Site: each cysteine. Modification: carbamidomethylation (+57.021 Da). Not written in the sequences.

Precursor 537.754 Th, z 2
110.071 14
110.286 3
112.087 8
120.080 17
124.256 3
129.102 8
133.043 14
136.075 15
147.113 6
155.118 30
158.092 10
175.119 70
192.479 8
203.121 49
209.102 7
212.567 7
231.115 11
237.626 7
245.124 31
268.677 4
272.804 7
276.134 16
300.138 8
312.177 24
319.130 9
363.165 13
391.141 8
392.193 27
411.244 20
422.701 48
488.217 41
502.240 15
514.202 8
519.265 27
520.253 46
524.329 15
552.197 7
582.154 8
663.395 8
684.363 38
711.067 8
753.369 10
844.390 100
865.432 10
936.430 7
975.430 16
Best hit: VMCCLVHR
Chance of being right: 99%
Mods: only the fixed ones
Chemical formula: C43H75N15O11S3
Theoretical neutral mass: 1073.4933 Da
Cleavages seen: 7 of 7
Residues the ladder does not order: none
Fragment assignments: y1 (175.119), y2 (312.177), y3 (411.244), y4 (524.329), y5 (684.363), y6 (844.390), y6^2+ (422.701), y7 (975.430), y7^2+ (488.217), b2 (231.115), b3 (391.141), y1-NH3 (158.092), a2 (203.121), Imm-H (110.071), Imm-R-NH3 (112.087), Imm-C(cam) (133.043)

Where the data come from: The sample: run type: standard. Fragment ions were generated by HCD. Material: synthetic peptides.